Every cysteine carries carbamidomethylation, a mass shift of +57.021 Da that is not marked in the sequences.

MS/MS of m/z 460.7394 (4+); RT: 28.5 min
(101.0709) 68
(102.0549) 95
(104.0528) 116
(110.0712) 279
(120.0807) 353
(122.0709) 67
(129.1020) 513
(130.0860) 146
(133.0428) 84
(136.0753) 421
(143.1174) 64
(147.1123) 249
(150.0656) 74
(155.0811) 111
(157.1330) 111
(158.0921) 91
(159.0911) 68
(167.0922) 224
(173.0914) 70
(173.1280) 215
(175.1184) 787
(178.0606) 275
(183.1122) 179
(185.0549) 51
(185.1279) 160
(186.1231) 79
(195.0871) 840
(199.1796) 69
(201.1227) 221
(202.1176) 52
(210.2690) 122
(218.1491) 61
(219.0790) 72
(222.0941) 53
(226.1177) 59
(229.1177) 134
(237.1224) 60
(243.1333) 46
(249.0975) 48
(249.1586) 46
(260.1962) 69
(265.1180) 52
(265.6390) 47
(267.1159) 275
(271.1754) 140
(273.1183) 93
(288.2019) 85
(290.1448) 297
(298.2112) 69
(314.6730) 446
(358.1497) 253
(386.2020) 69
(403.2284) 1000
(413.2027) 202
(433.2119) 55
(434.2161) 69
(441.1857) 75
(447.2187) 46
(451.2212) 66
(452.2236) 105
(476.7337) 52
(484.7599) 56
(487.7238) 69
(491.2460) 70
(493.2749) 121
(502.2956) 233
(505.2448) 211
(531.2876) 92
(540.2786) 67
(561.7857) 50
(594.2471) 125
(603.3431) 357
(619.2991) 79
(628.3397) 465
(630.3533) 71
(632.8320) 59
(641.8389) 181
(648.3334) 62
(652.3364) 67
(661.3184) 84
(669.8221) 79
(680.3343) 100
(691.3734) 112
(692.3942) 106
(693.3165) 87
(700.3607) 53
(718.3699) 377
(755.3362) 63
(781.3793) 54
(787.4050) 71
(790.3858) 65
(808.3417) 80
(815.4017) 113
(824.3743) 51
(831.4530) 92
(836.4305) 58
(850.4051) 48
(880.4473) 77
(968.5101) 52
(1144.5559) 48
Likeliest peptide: GHYTVGKEHIDTVLDR
ID confidence: very strong
Could also be: none found
Chemical formula: C80H126N24O26
Calculated monoisotopic mass: 1838.9275 Da
Precursor error: +0.5 ppm
Intensity explained: 54%
Backbone bonds with an ion: 12 of 15
From protein: Tubulin alpha chain (LOC116294080, A0A6P8HPB0)
Precursor neutral mass: 1838.928 Da
Residues whose order the peaks leave open: G1-H2, G6-E8
Annotation: 175.1184 y1 | 290.1448 y2 | 403.2284 y3 | 202.1176 y3++ | 502.2956 y4 | 603.3431 y5 | 718.3699 y6 | 831.4530 y7 | 968.5101 y8 | 484.7599 y8++ | 641.8389 y11++ | 691.3734 y12++ | 195.0871 b2 | 358.1497 b3 | 505.2448 b9++ | 561.7857 b10++ | 619.2991 b11++ | 413.2027 b11+++ | 669.8221 b12++ | 158.0921 y1-NH3 | 273.1183 y2-NH3 | 386.2020 y3-NH3 | 700.3607 y6-H2O | 540.2786 y9-H2O++ | 632.8320 y11-H2O++ | 441.1857 b4-H2O | 167.0922 a2 | 173.1280 int TV-CO | 183.1122 int TV-H2O | 186.1231 int GK | 201.1227 int TV | 229.1177 int ID | 237.1224 int YT-CO | 265.1180 int YT | 452.2236 int GKEH | 102.0549 immonium E | 110.0712 immonium H | 136.0753 immonium Y

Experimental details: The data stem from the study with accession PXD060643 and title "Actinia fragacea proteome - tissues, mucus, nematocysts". Taxon: Actinia fragacea. Digestion: trypsin. The spectra were recorded on Q Exactive HF.